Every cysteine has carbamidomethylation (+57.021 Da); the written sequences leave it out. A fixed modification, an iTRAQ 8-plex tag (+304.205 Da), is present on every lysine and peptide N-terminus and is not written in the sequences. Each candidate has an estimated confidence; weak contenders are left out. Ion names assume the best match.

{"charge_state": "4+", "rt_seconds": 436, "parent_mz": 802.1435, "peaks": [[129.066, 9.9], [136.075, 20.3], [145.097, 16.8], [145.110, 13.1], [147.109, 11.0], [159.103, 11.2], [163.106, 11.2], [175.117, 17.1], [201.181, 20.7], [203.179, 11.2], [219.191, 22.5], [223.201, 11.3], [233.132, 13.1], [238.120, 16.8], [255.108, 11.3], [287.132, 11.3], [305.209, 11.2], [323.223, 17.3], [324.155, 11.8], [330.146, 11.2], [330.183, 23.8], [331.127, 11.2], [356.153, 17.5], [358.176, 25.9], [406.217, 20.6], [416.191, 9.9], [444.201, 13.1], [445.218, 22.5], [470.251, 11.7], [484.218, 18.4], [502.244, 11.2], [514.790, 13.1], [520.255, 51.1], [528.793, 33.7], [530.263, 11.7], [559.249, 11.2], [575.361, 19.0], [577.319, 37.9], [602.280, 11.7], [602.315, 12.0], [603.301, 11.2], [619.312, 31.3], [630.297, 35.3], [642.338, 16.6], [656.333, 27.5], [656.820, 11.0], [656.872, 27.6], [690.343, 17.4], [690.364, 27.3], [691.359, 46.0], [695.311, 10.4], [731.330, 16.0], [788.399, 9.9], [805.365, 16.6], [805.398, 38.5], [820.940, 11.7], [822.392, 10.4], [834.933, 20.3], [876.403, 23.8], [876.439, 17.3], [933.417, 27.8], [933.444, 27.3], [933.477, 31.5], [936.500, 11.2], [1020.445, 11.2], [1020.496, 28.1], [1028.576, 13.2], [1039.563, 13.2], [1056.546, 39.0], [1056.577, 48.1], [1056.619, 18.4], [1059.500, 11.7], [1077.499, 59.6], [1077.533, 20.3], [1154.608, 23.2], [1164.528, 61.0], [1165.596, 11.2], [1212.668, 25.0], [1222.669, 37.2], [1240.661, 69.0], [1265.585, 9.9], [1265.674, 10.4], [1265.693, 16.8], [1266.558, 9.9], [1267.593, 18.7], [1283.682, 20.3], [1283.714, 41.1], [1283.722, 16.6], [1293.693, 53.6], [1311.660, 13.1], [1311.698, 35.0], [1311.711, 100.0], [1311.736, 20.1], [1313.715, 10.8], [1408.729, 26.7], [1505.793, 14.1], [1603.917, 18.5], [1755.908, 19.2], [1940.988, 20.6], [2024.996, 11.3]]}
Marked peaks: 175.117 [y1]; 520.255 [y5]; 619.312 [y6]; 690.343 [y7]; 805.365 [y8]; 876.403 [y9]; 933.444 [y10]; 1077.499 [y12]; 1164.528 [y13]; 1265.585 [y14]; 1267.593 [y28^2]; 575.361 [b2]; 1056.577 [b7]; 528.793 [b7^2]; 577.319 [b8^2]; 1240.661 [b9]; 1311.698 [b10]; 1408.729 [b11]; 1505.793 [b12]; 834.933 [b13^2]; 1755.908 [b14]; 1940.988 [b17]; 502.244 [y5-H2O]; 602.280 [y6-NH3]; 1059.500 [y12-H2O]; 1039.563 [b7-NH3]; 1222.669 [b9-H2O]; 1293.693 [b10-H2O]; 2024.996 [b18-NH3]; 1028.576 [a7]; 1212.668 [a9]; 331.127 [int. SGAD]; 358.176 [int. PPY]; 559.249 [int. PPYSGG]; 136.075 [Imm-Y]
Peptide: NRPPSAEPSAPPYSGGATSGSGADAVNSGSR
Confidence in the match: 99%
Mods: only the fixed ones
Share of listed intensity explained: 43%
Bonds covered: 20 of 30
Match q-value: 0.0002
Neutral mass: 3204.545 Da
Stretches of unproven order: N1-R2, P4-E7, G15-A17, G20-S21, N27-S30

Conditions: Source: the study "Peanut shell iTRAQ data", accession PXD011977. The material is from Arachis hypogaea. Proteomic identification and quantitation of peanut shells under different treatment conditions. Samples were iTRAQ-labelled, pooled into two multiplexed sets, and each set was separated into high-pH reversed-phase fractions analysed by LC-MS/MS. Sample details: run type: fraction series; material: shell; extract: high-pH reversed-phase peptide fraction; itraq channels: mixed treatment conditions. Enzyme used for proteolysis: trypsin. Spectra were acquired on TripleTOF 5600.